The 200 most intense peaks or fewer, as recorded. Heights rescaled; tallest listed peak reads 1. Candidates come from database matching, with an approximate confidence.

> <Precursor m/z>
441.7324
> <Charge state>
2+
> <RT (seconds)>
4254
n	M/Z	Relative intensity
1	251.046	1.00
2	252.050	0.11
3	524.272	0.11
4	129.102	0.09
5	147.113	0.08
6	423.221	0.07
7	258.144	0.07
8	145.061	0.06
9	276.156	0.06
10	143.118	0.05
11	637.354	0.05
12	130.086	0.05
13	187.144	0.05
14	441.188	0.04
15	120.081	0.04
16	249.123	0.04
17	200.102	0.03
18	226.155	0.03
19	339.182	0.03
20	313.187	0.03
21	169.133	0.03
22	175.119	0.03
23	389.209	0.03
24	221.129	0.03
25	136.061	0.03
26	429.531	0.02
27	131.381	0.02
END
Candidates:
1. SGTLTFEK (very high, 98%)
Modified residues: none
Elemental formula: C39H63N9O14
Theoretical neutral mass: 881.4494 Da
Error: +0.9 ppm
Bonds covered: 6 of 7
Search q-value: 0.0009
Protein: chitinase (AFUA_3G07160, A4D9F7)
Protein positions: 279-286
Order taken from the database: S1-G2
Peak assignments: y4 (524.272), y1-H2O (129.102), y1 (147.113), y3 (423.221), y2-H2O (258.144), b2 (145.061), y2 (276.156), y5 (637.354), y1-NH3 (130.086), immonium F (120.081), y7-H2O 2+ (389.209)

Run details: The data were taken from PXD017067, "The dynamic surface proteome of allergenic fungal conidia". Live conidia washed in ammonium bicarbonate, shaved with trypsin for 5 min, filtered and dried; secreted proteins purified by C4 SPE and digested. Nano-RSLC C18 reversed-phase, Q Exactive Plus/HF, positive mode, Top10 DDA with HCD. Sample conditions: strain: CEA10; material: resting conidia. Proteolysis: trypsin.